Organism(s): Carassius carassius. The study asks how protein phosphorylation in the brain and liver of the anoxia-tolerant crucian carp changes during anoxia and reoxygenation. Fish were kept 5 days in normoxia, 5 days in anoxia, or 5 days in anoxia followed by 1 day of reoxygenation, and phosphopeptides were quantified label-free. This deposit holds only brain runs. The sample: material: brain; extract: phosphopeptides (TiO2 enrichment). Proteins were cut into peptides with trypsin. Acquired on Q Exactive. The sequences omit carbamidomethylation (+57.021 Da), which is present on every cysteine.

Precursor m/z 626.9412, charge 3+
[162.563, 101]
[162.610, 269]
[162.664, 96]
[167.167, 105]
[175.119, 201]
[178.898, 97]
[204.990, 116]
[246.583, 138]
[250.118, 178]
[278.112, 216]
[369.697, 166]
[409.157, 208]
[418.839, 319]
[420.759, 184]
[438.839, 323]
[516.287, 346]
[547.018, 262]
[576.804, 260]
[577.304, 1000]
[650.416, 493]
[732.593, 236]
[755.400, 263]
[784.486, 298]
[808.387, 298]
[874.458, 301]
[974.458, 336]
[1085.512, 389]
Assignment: NYMSNPSYNYEQVNR [highly likely]
Mods: none
Chemical formula: C80H115N23O28S
Explained intensity: 25%
Bond coverage: 6 of 14
Protein: Cytoplasmic dynein 1 heavy chain 1 (LOC113098458, A0A6P6PDZ4)
Protein positions: 3369-3383
Precursor neutral mass: 1877.802 Da
Stretches of unproven order: N1-Y2, S4-S7, Y8-N9, Y10-E11, Q12-N14
Fragment matches: 175.119: y1, 250.118: a2, 278.112: b2, 409.157: b3, 516.287: y4, 808.387: y6, 1085.512: y8